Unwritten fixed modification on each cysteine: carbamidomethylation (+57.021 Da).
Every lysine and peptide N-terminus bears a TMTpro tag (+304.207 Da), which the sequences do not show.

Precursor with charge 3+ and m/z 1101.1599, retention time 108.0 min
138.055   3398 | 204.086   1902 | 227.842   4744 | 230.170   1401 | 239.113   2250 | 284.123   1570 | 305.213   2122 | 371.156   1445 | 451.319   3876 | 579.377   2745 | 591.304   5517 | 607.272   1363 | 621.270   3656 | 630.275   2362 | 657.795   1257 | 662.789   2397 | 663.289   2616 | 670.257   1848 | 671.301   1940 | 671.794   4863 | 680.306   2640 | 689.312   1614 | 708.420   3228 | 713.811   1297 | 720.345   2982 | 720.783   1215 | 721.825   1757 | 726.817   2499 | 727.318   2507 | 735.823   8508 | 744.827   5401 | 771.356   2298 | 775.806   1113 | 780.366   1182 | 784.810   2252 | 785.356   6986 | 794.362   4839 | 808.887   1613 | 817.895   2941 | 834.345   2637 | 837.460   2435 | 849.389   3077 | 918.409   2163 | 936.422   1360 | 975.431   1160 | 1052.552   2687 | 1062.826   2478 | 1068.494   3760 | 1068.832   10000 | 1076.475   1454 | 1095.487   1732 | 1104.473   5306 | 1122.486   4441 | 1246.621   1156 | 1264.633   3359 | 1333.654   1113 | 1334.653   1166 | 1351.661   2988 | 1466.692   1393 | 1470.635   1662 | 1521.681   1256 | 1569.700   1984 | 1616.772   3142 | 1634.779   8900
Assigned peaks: 451.319 y1+ | 579.377 y2+ | 708.420 y3+ | 837.460 y4+ | 1052.552 y6+ | 1264.633 y8+ | 1351.661 y9+ | 1466.692 y10+ | 1634.779 y12+ | 817.895 y12++ | 591.304 b4+ | 720.345 b5+ | 849.389 b6+ | 936.422 b7+ | 1122.486 b9+ | 630.275 b10++ | 720.783 b11++ | 784.810 b12++ | 834.345 b13++ | 1246.621 y8-H2O+ | 1333.654 y9-H2O+ | 1616.772 y12-H2O+ | 808.887 y12-H2O++ | 975.431 b8-H2O+ | 1104.473 b9-H2O+ | 621.270 b10-H2O++ | 671.794 b11-H3PO4++ | 735.823 b12-H3PO4++ | 775.806 b12-H2O++ | 1569.700 b13-H3PO4+ | 785.356 b13-H3PO4++ | 1076.475 b19-H3PO4++ | 1068.494 p-H3PO4+++ | 1095.487 p-NH3+++ | 284.123 internal-PAD | 371.156 internal-PADS | 305.213 cleaved tag | 1068.832 p-H3PO4+++ 13C | 1334.653 y9-H2O+ 13C
Best hit: GGGDEESGEHT(ph)QVPADSPDSQEEQK
Confidence in the match: likely, 70%
Close rivals: GGGDEES(ph)GEHTQVPADSPDSQEEQK [unlikely, 25%]
From protein: A-kinase anchor protein 12 (AKAP12, Q02952)
Observed mass: 3300.458 Da

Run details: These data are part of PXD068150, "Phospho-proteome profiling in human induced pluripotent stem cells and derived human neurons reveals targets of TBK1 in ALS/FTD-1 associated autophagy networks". Sample source (organism): Homo sapiens. Experimental condition: method: TMTpro 18-plex, Orbitrap HCD MS2. Proteolysis: trypsin. Ions fragmented via HCD.